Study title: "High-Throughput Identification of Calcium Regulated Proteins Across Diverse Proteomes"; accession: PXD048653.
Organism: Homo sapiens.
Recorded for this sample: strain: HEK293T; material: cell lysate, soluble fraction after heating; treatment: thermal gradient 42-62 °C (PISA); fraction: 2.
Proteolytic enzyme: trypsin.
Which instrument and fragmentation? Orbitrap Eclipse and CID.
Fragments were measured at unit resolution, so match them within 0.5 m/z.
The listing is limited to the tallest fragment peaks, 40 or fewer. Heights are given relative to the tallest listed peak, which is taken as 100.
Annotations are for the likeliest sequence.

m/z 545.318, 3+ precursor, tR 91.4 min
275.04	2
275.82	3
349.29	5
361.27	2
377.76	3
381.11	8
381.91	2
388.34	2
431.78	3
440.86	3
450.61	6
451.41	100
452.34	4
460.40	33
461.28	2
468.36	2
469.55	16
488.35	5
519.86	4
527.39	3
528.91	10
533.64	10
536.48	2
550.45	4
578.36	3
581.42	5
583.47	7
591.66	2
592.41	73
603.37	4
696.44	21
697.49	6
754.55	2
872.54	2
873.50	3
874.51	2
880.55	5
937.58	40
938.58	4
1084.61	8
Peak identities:
m/z 451.41: y1 +K[+304.2071]
m/z 550.45: y2 +V
m/z 275.82: y2 2+
m/z 754.55: y4 +GF
m/z 377.76: y4 2+
m/z 527.39: y7 2+ +DPS
m/z 468.36: b1 +[+304.2071]-Y
m/z 581.42: b2 +I
m/z 696.44: b3 +D
m/z 880.55: b5 +PS
m/z 440.86: b5 2+
m/z 937.58: b6 +G
m/z 469.55: b6 2+
m/z 1084.61: b7 +F
m/z 592.41: b8 2+ +V
m/z 431.78: b5-H2O 2+
m/z 460.40: b6-H2O 2+
m/z 533.64: b7-H2O 2+
m/z 583.47: b8-H2O 2+
m/z 452.34: y1 iso1
Putative IDs:
- [+304.2071]-YIDPSGFVK[+304.2071] - 99%
Molecular formula: C65[13C]14H122N12[15N]4O20
Calculated monoisotopic mass: 1632.9372 Da
Share of listed intensity explained: 82%
Bond coverage: 7 of 8
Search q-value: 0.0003
Protein match: Ubiquitin carboxyl-terminal hydrolase 48 (USP48, Q86UV5)
Protein positions: 162-170
Organism: Homo sapiens
Precursor neutral mass: 1632.932 Da
Residues whose order the peaks leave open: P4-S5